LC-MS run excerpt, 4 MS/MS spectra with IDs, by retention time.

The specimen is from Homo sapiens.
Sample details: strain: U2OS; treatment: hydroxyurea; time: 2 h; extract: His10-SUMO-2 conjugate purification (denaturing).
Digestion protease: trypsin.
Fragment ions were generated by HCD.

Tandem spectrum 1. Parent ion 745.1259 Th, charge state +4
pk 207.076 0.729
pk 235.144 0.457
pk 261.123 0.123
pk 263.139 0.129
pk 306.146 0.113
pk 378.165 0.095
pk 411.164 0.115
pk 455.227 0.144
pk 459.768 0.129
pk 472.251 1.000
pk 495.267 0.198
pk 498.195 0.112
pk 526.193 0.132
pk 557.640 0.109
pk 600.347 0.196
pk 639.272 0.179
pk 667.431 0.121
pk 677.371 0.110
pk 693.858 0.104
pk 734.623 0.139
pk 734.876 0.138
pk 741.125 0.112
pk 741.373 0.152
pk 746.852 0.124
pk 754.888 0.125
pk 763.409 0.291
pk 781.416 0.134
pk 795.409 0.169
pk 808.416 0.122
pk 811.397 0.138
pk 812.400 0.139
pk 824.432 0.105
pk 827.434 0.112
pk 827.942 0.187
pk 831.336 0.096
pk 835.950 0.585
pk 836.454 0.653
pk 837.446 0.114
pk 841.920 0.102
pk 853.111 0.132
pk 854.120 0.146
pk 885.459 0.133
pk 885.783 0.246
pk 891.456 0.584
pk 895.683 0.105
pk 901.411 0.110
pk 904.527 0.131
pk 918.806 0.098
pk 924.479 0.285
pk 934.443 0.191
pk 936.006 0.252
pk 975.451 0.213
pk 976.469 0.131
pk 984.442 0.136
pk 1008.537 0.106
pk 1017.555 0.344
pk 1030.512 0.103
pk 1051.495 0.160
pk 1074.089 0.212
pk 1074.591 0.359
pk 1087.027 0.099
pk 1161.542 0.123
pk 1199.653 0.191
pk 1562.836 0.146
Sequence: [Carbamyl]-YVDSEGHLYTVPIREQGNIYKPNNK
Est. probability: 90%
Precursor mass error: +0.5 ppm
Precursor neutral mass: 2976.474 Da
Stretches of unproven order: S4-H7, T10-V11, P12-N18, P22-K25
Identified fragments:
pk 207.076 0.729 [b(1)]
pk 235.144 0.457 [none]
pk 261.123 0.123 [none]
pk 263.139 0.129 [none]
pk 306.146 0.113 [b(2)]
pk 378.165 0.095 [none]
pk 411.164 0.115 [int. SEGH]
pk 455.227 0.144 [y(4)-NH3]
pk 459.768 0.129 [none]
pk 472.251 1.000 [y(4)]
pk 495.267 0.198 [none]
pk 498.195 0.112 [none]
pk 526.193 0.132 [none]
pk 557.640 0.109 [y(14)^3+]
pk 600.347 0.196 [y(5)]
pk 639.272 0.179 [none]
pk 667.431 0.121 [none]
pk 677.371 0.110 [none]
pk 693.858 0.104 [none]
pk 734.623 0.139 [none]
pk 734.876 0.138 [none]
pk 741.125 0.112 [none]
pk 741.373 0.152 [none]
pk 746.852 0.124 [none]
pk 754.888 0.125 [none]
pk 763.409 0.291 [y(6)]
pk 781.416 0.134 [none]
pk 795.409 0.169 [none]
pk 808.416 0.122 [none]
pk 811.397 0.138 [none]
pk 812.400 0.139 [none]
pk 824.432 0.105 [none]
pk 827.434 0.112 [y(14)-NH3^2+]
pk 827.942 0.187 [y(14)-NH3^2+ 13C]
pk 831.336 0.096 [b(7)]
pk 835.950 0.585 [y(14)^2+]
pk 836.454 0.653 [y(14)^2+ 13C]
pk 837.446 0.114 [none]
pk 841.920 0.102 [none]
pk 853.111 0.132 [y(22)^3+]
pk 854.120 0.146 [none]
pk 885.459 0.133 [none]
pk 885.783 0.246 [none]
pk 891.456 0.584 [y(23)^3+]
pk 895.683 0.105 [none]
pk 901.411 0.110 [none]
pk 904.527 0.131 [none]
pk 918.806 0.098 [none]
pk 924.479 0.285 [y(24)^3+]
pk 934.443 0.191 [none]
pk 936.006 0.252 [y(16)^2+]
pk 975.451 0.213 [none]
pk 976.469 0.131 [none]
pk 984.442 0.136 [none]
pk 1008.537 0.106 [y(17)-H2O^2+]
pk 1017.555 0.344 [y(17)^2+]
pk 1030.512 0.103 [none]
pk 1051.495 0.160 [b(18)^2+]
pk 1074.089 0.212 [y(18)^2+]
pk 1074.591 0.359 [y(18)^2+ 13C]
pk 1087.027 0.099 [none]
pk 1161.542 0.123 [none]
pk 1199.653 0.191 [none]
pk 1562.836 0.146 [none]

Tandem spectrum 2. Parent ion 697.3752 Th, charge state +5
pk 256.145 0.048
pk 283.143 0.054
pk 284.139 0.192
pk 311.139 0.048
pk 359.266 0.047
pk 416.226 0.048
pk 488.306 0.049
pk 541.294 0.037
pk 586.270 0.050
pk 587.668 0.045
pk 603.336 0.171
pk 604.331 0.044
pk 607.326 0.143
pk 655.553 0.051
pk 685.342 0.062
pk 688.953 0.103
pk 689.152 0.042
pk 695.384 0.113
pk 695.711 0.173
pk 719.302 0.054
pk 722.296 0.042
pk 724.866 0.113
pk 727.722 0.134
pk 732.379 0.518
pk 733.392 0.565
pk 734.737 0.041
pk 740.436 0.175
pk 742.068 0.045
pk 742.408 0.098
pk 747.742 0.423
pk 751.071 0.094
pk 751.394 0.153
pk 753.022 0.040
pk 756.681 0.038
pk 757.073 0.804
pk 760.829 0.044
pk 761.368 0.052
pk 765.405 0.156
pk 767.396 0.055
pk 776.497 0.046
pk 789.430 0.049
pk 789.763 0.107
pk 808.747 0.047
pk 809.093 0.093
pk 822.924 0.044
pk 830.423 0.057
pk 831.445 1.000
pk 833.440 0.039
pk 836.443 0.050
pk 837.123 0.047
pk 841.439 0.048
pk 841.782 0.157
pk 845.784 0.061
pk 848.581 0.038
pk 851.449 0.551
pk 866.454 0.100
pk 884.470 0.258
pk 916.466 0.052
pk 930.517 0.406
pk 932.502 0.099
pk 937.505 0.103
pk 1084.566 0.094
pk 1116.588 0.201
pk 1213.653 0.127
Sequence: EIVRYFIRHNALRAGTGENAPWVVEDELVK isolated at M+1
Est. probability: 85%
Precursor neutral mass: 3481.840 Da (M+1 peak)
Stretches of unproven order: E1-E18, L28-K30
Identified fragments:
pk 256.145 0.048 [int. PW-CO]
pk 283.143 0.054 [int. NAP]
pk 284.139 0.192 [int. PW]
pk 311.139 0.048 [int. YF]
pk 359.266 0.047 [y(3)]
pk 416.226 0.048 [y(7)^2+]
pk 488.306 0.049 [y(4)]
pk 541.294 0.037 [none]
pk 586.270 0.050 [none]
pk 587.668 0.045 [none]
pk 603.336 0.171 [y(5)]
pk 604.331 0.044 [none]
pk 607.326 0.143 [y(10)^2+]
pk 655.553 0.051 [none]
pk 685.342 0.062 [none]
pk 688.953 0.103 [none]
pk 689.152 0.042 [none]
pk 695.384 0.113 [b(18)^3+]
pk 695.711 0.173 [none]
pk 719.302 0.054 [none]
pk 722.296 0.042 [none]
pk 724.866 0.113 [none]
pk 727.722 0.134 [none]
pk 732.379 0.518 [y(6)]
pk 733.392 0.565 [b(19)^3+]
pk 734.737 0.041 [none]
pk 740.436 0.175 [none]
pk 742.068 0.045 [none]
pk 742.408 0.098 [none]
pk 747.742 0.423 [none]
pk 751.071 0.094 [none]
pk 751.394 0.153 [none]
pk 753.022 0.040 [none]
pk 756.681 0.038 [none]
pk 757.073 0.804 [b(20)^3+]
pk 760.829 0.044 [none]
pk 761.368 0.052 [none]
pk 765.405 0.156 [none]
pk 767.396 0.055 [none]
pk 776.497 0.046 [none]
pk 789.430 0.049 [b(21)^3+]
pk 789.763 0.107 [b(21)^3+ 13C]
pk 808.747 0.047 [none]
pk 809.093 0.093 [none]
pk 822.924 0.044 [none]
pk 830.423 0.057 [none]
pk 831.445 1.000 [y(7)]
pk 833.440 0.039 [none]
pk 836.443 0.050 [none]
pk 837.123 0.047 [none]
pk 841.439 0.048 [none]
pk 841.782 0.157 [none]
pk 845.784 0.061 [none]
pk 848.581 0.038 [none]
pk 851.449 0.551 [b(22)^3+]
pk 866.454 0.100 [none]
pk 884.470 0.258 [b(23)^3+]
pk 916.466 0.052 [none]
pk 930.517 0.406 [y(8)]
pk 932.502 0.099 [none]
pk 937.505 0.103 [none]
pk 1084.566 0.094 [none]
pk 1116.588 0.201 [y(9)]
pk 1213.653 0.127 [y(10)]

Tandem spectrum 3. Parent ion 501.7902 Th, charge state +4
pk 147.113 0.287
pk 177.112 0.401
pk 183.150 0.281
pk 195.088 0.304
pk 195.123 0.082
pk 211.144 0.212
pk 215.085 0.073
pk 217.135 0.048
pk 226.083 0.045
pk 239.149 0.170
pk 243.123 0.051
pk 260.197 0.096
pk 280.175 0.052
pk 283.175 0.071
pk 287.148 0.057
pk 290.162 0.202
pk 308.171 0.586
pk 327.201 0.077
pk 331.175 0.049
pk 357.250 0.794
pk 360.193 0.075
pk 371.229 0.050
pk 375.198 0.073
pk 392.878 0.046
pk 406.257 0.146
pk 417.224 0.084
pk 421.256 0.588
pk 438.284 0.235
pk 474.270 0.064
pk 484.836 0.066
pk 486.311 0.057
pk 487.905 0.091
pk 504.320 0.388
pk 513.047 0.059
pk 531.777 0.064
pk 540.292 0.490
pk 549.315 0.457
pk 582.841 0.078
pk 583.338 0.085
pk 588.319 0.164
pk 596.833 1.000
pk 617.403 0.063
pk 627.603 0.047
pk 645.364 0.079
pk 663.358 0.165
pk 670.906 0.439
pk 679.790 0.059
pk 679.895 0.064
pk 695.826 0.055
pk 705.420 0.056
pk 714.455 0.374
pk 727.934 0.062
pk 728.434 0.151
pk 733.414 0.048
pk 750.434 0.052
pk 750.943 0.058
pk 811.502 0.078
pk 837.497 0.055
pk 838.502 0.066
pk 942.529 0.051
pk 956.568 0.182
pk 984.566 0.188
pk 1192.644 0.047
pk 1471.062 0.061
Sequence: HGLLQNPYRIPPLFPIK isolated at M+1
Est. probability: 90%
Precursor neutral mass: 2003.132 Da (M+1 peak)
Stretches of unproven order: H1-G2, P7-R9
Identified fragments:
pk 147.113 0.287 [y(1)]
pk 177.112 0.401 [none]
pk 183.150 0.281 [int. IP-CO]
pk 195.088 0.304 [b(2)]
pk 195.123 0.082 [none]
pk 211.144 0.212 [int. IP]
pk 215.085 0.073 [none]
pk 217.135 0.048 [none]
pk 226.083 0.045 [none]
pk 239.149 0.170 [none]
pk 243.123 0.051 [none]
pk 260.197 0.096 [y(2)]
pk 280.175 0.052 [a(3)]
pk 283.175 0.071 [none]
pk 287.148 0.057 [none]
pk 290.162 0.202 [b(3)-H2O]
pk 308.171 0.586 [b(3)]
pk 327.201 0.077 [none]
pk 331.175 0.049 [none]
pk 357.250 0.794 [y(3)]
pk 360.193 0.075 [none]
pk 371.229 0.050 [none]
pk 375.198 0.073 [none]
pk 392.878 0.046 [none]
pk 406.257 0.146 [y(7)^2+]
pk 417.224 0.084 [int. PYR]
pk 421.256 0.588 [b(4)]
pk 438.284 0.235 [none]
pk 474.270 0.064 [none]
pk 484.836 0.066 [none]
pk 486.311 0.057 [y(4)-H2O]
pk 487.905 0.091 [none]
pk 504.320 0.388 [y(4)]
pk 513.047 0.059 [none]
pk 531.777 0.064 [b(9)-NH3^2+]
pk 540.292 0.490 [b(9)^2+]
pk 549.315 0.457 [b(5)]
pk 582.841 0.078 [none]
pk 583.338 0.085 [none]
pk 588.319 0.164 [b(10)-NH3^2+]
pk 596.833 1.000 [b(10)^2+]
pk 617.403 0.063 [y(5)]
pk 627.603 0.047 [none]
pk 645.364 0.079 [b(11)^2+]
pk 663.358 0.165 [b(6)]
pk 670.906 0.439 [y(11)^2+]
pk 679.790 0.059 [none]
pk 679.895 0.064 [none]
pk 695.826 0.055 [none]
pk 705.420 0.056 [none]
pk 714.455 0.374 [y(6)]
pk 727.934 0.062 [y(12)^2+]
pk 728.434 0.151 [y(12)^2+ 13C]
pk 733.414 0.048 [none]
pk 750.434 0.052 [b(13)^2+]
pk 750.943 0.058 [none]
pk 811.502 0.078 [y(7)]
pk 837.497 0.055 [none]
pk 838.502 0.066 [none]
pk 942.529 0.051 [none]
pk 956.568 0.182 [none]
pk 984.566 0.188 [none]
pk 1192.644 0.047 [none]
pk 1471.062 0.061 [none]

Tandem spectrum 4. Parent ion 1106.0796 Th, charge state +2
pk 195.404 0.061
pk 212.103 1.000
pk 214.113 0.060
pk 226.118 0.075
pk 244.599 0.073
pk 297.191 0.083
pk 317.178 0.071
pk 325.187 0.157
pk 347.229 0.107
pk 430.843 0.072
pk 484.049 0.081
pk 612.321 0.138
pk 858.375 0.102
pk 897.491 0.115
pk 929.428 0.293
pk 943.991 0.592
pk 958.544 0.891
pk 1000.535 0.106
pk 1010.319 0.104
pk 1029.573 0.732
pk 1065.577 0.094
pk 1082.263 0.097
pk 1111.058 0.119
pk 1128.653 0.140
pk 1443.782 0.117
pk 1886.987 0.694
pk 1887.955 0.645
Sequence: [Carbamyl]-PALPGTSTNSNVAPLC[Carbamidomethyl]QITVK
Est. probability: 90%
Precursor mass error: +3.7 ppm
Precursor neutral mass: 2210.145 Da
Stretches of unproven order: P1-A2, P4-T8, N9-N11, P14-I18, T19-K21
Identified fragments:
pk 195.404 0.061 [none]
pk 212.103 1.000 [b(2)]
pk 214.113 0.060 [none]
pk 226.118 0.075 [none]
pk 244.599 0.073 [none]
pk 297.191 0.083 [a(3)]
pk 317.178 0.071 [none]
pk 325.187 0.157 [b(3)]
pk 347.229 0.107 [y(3)]
pk 430.843 0.072 [none]
pk 484.049 0.081 [none]
pk 612.321 0.138 [int. PLC[Carbamidomethyl]QI]
pk 858.375 0.102 [none]
pk 897.491 0.115 [none]
pk 929.428 0.293 [none]
pk 943.991 0.592 [y(18)^2+]
pk 958.544 0.891 [y(8)]
pk 1000.535 0.106 [y(19)^2+]
pk 1010.319 0.104 [none]
pk 1029.573 0.732 [y(9)]
pk 1065.577 0.094 [none]
pk 1082.263 0.097 [none]
pk 1111.058 0.119 [none]
pk 1128.653 0.140 [y(10)]
pk 1443.782 0.117 [y(13)]
pk 1886.987 0.694 [y(18)]
pk 1887.955 0.645 [none]